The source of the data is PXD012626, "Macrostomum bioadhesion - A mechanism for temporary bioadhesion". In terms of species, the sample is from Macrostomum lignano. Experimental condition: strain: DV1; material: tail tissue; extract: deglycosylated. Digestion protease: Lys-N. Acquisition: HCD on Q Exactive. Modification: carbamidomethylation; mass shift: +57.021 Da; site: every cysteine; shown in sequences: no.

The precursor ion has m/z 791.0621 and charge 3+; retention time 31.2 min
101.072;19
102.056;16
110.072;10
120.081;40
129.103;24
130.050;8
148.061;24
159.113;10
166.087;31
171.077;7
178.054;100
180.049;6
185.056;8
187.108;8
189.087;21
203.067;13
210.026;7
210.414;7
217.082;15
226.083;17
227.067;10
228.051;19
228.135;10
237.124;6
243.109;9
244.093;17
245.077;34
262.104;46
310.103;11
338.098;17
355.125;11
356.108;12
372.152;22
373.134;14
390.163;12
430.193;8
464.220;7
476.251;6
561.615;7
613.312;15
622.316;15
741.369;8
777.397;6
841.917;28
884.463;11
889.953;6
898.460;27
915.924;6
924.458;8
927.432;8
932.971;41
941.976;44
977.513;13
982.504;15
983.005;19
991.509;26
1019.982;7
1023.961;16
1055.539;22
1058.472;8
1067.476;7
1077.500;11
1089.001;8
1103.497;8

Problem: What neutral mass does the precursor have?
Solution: Take the m/z, subtract 1.00728, multiply what remains by 3, and you get 2370.164 Da.

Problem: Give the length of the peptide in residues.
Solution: A total of 21 residues.

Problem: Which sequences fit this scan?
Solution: {"KFEAHQADLSGRVNELSVQNE": "99%"}

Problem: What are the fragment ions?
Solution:
immonium Q 101.072
immonium E 102.056
immonium H 110.072
immonium F 120.081
y1-H2O 130.050
y1 148.061
int SV-CO 159.113
int SV 187.108
int VQ 228.135
int QN 243.109
y2-H2O 244.093
y2-NH3 245.077
y2 262.104
y3-H2O 372.152
y3-NH3 373.134
y3 390.163
b8++ 464.220
b4 476.251
b5 613.312
b6 741.369
b14++ 777.397
b15++ 841.917
b16-NH3++ 889.953
b16++ 898.460
b8 927.432
b17-H2O++ 932.971
b17++ 941.976
b18-H2O++ 982.504
b18-NH3++ 983.005
b18++ 991.509
b19++ 1055.539

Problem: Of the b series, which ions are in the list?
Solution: b4, b5, b6, b8, b14, b15, b16, b17, b18 and b19.

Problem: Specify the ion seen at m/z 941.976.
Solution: Assignment for m/z 941.976: b17++, i.e. the first 17 residues (KFEAHQADLSGRVNELS), charge 2+.

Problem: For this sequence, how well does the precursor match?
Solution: m/z calculated: 791.0594. Resulting error: +3.4 ppm.